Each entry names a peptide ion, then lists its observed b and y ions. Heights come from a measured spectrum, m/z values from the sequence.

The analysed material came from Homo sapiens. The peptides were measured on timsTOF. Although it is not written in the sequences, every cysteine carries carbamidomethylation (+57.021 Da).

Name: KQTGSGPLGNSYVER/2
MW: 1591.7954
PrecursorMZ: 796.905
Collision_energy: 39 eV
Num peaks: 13
358.208 871 b3
415.230 807 b4
502.262 461 b5
559.283 704 b6
653.325 999 y5
767.368 730 y6
769.420 577 b8
824.390 333 y7
937.474 960 y8
1034.526 871 y9
1091.548 640 y10
1178.580 256 y11
1336.649 154 y13

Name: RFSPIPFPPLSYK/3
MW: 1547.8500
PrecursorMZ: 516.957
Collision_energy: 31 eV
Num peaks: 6
391.209 546 b3
397.208 616 y3
601.346 941 b5
704.398 999 y6
851.466 511 y7
948.519 604 y8

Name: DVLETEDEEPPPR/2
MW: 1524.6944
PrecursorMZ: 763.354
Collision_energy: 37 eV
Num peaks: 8
369.224 607 y3
457.229 631 b4
466.277 911 y4
558.277 296 b5
595.320 999 y5
968.432 200 y8
1069.480 176 y9
1198.522 360 y10

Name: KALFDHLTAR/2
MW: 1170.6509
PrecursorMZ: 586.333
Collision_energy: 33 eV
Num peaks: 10
200.139 949 b2
313.223 353 b3
347.204 525 y3
460.292 888 b4
597.347 999 y5
712.374 474 y6
712.378 827 b6
859.442 747 y7
972.526 686 y8
1043.563 616 y9

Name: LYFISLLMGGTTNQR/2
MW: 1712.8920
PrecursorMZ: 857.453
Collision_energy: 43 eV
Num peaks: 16
277.155 475 b2
303.178 404 y2
424.223 822 b3
518.268 369 y4
537.307 510 b4
619.316 595 y5
624.339 369 b5
676.337 404 y6
733.359 999 y7
737.423 290 b6
850.507 524 b7
864.399 999 y8
977.483 340 y9
1090.567 432 y10
1177.599 765 y11
1290.683 149 y12

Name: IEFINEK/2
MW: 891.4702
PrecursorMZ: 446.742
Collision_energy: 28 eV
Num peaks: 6
243.134 219 b2
276.155 205 y2
503.282 310 y4
650.351 999 y5
746.372 219 b6
779.393 346 y6

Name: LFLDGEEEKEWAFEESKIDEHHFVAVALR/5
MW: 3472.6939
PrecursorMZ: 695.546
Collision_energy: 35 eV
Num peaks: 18
456.774 824 y8(2+)
458.309 688 y4
489.271 636 b4
529.346 357 y5
589.825 889 y10(2+)
628.414 636 y6
703.881 65 y12(2+)
767.928 843 y13(2+)
775.482 389 y7
804.377 999 b7
875.965 707 y15(2+)
912.541 188 y8
940.487 668 y16(2+)
1034.481 746 b17(2+)
1049.539 506 y18(2+)
1142.579 525 y19(2+)
1207.100 331 y20(2+)
1213.058 71 b20(2+)